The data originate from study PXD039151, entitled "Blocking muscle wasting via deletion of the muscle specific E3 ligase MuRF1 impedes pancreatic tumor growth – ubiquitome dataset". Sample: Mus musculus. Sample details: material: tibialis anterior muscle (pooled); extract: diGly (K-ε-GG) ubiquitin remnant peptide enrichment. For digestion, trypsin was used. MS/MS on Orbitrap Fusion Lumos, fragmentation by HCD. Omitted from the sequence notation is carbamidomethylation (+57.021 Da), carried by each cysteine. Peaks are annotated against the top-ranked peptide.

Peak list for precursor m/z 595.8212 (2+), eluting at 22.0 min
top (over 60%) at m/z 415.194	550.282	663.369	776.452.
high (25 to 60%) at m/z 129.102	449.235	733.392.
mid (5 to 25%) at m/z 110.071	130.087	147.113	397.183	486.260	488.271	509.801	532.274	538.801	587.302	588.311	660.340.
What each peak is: 129.102 (y1-H2O+), 130.087 (y1-NH3+), 147.113 (y1+), 397.183 (b3-H2O+), 415.194 (b3+), 449.235 (y4+), 509.801 (y8++), 532.274 (y5-H2O+), 550.282 (y5+), 587.302 (precursor-NH3++), 663.369 (y6+), 776.452 (y7+)
Peptide call: DGK[GG]LLTSSQK, probability 99%
PTMs: a diglycine remnant of ubiquitin on K3 | Calculated mass: 1189.6303 Da | Backbone bonds with an ion: 6 of 9 | Species: Mus musculus | Precursor neutral mass: 1189.628 Da